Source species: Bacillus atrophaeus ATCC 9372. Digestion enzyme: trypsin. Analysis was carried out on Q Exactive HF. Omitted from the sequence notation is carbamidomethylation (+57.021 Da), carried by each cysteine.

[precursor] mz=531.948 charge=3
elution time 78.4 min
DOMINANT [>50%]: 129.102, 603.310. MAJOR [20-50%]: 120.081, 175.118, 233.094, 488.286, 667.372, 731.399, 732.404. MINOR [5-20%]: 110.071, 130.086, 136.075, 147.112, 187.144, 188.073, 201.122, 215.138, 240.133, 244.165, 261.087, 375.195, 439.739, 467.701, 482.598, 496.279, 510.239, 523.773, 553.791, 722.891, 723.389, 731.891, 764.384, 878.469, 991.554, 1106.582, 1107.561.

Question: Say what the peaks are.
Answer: 175.118 = y1 | 375.195 = y3 | 488.286 = y4 | 603.310 = y5 | 731.399 = y6 | 878.469 = y7 | 439.739 = y7++ | 991.554 = y8 | 496.279 = y8++ | 1106.582 = y9 | 667.372 = y11++ | 731.891 = y12++ | 261.087 = b2 | 553.791 = b9++ | 722.891 = y12-H2O++ | 723.389 = y12-NH3++ | 233.094 = a2 | 120.081 = imm. F

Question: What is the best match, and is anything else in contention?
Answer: MEKVDIFKDIAER, probability 99%